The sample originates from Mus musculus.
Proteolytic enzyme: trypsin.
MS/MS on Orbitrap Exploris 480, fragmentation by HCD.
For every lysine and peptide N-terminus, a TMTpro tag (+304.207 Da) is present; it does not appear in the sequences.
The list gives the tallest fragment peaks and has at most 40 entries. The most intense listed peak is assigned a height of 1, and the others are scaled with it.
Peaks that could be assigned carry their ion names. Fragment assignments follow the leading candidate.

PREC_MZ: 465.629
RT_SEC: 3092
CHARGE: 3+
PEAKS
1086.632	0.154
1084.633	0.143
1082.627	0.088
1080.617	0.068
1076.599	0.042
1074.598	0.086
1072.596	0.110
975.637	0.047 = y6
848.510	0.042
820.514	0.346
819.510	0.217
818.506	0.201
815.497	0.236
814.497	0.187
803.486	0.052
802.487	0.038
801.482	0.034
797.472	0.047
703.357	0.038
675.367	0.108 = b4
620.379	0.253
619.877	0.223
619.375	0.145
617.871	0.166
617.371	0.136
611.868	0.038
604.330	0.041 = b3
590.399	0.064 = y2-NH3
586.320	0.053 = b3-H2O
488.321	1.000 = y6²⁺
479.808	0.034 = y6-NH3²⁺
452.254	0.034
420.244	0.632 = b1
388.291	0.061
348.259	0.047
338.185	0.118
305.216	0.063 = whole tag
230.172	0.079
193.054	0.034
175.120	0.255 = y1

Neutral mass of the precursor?
Neutral mass = 3 × (m/z − 1.00728) = 1393.865 Da.

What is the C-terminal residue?
It is arginine (R).

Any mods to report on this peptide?
No modification to report.

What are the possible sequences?
* DPSALKR (95%)

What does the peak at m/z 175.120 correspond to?
The peak at m/z 175.120 is y1: the last residue (R), charge 1+.